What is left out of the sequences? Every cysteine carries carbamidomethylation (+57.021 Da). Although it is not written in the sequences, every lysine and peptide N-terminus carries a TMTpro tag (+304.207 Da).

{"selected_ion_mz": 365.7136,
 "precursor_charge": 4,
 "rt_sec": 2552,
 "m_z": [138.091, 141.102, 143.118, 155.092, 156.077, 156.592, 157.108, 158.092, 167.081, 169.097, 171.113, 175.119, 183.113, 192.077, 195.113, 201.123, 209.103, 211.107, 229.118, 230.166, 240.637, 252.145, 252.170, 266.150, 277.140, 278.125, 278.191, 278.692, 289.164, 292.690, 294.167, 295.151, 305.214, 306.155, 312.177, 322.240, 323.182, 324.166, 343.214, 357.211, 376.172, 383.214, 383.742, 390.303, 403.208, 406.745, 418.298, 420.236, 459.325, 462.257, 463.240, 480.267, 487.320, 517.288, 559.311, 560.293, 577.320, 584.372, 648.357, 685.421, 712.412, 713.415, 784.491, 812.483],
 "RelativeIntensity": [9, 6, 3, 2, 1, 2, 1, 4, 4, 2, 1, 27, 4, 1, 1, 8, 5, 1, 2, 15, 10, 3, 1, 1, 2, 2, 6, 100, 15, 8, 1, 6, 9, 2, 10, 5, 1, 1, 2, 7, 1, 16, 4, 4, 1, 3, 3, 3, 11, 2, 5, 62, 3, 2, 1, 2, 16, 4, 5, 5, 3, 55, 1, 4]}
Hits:
1) LS(-18.01)PEVAPPAHR [probable, 90%]
Organism: Homo sapiens
Observed mass: 1458.825 Da
Residues whose order the peaks leave open: none
Matched peaks:
141.102 int. AP-CO
143.118 int. VA-CO
156.592 y2²⁺
157.108 y1-H2O
158.092 y1-NH3
167.081 int. S(-18.01)P
169.097 int. AP
171.113 int. VA
175.119 y1
195.113 int. PP
201.123 int. EV-CO
209.103 int. AH
211.107 int. EV-H2O
229.118 int. EV
240.637 y4²⁺
266.150 int. APP
289.164 y5²⁺
294.167 y2-H2O
295.151 y2-NH3
305.214 tag ion
306.155 int. PAH
312.177 y2
383.214 y3
390.303 a1
403.208 int. PPAH
418.298 b1
459.325 a2
462.257 y4-H2O
463.240 y4-NH3
480.267 y4
487.320 b2
560.293 y5-NH3
577.320 y5
584.372 b3
648.357 y6
685.421 a4
713.415 b4
784.491 a5
812.483 b5

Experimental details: Organism: Homo sapiens. Experimental condition: run type: fraction series; extract: Fe-NTA phosphopeptide enrichment; fraction: 21. Cleavage enzyme: trypsin. Spectra from Orbitrap Ascend, fragmentation method HCD.